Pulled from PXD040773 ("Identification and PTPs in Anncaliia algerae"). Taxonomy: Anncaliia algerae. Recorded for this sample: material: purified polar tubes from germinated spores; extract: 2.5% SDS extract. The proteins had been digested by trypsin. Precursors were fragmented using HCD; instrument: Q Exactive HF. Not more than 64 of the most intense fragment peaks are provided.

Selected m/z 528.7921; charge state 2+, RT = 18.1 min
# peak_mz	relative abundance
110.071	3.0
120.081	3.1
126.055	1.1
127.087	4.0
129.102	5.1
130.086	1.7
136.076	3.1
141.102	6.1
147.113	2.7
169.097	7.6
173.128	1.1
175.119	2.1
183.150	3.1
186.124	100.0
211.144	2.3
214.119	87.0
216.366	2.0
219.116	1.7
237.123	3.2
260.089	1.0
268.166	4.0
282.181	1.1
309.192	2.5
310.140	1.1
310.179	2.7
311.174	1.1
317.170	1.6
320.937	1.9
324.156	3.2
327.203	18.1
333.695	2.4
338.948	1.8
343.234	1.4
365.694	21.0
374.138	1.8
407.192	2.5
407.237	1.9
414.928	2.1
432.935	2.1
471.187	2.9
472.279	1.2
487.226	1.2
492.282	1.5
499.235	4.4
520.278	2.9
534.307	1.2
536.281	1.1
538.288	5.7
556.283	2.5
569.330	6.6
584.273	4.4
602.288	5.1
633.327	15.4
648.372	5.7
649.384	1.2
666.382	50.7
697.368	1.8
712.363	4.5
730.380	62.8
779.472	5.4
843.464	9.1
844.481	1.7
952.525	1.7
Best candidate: NVIPPEM[Oxidation]LK (99%)
Formula: C47H81N11O14S | Theoretical neutral mass: 1055.5685 Da | Error: +1.1 ppm | Bonds covered: 5 of 8 | Protein match: Histone H2A (H312_02528, A0A059EZ12) | Protein positions: 110-118 | Measured neutral mass: 1055.570 Da
Peak assignments:
| m/z | ion |
|---|---|
| 186.12 | a_2 |
| 214.12 | b_2 |
| 730.38 | y_6 |
| 666.38 | y_6-CH4SO |
| 365.69 | y_6²⁺ |
| 327.20 | b_3 |
| 633.33 | y_5 |
| 843.46 | y_7 |
| 569.33 | y_5-CH4SO |
| 129.10 | y_1-H2O |
| 712.36 | y_6-H2O |
| 584.27 | int PPEM[Oxidation]L |
| 324.16 | int PPE |
| 183.15 | int IP-CO |
| 520.28 | p-NH3²⁺ |
| 471.19 | int PPEM[Oxidation] |
| 310.18 | b_3-NH3 |
| 147.11 | y_1 |
| 309.19 | b_3-H2O |
| 333.70 | y_6-CH4SO²⁺ |
| 211.14 | int IP |
| 407.24 | y_3 |
| 374.14 | int PEM[Oxidation] |
| 130.09 | y_1-NH3 |
| 317.17 | y_5²⁺ |
| 343.23 | y_3-CH4SO |
| 487.23 | int PEM[Oxidation]L |
| 472.28 | y_4-CH4SO |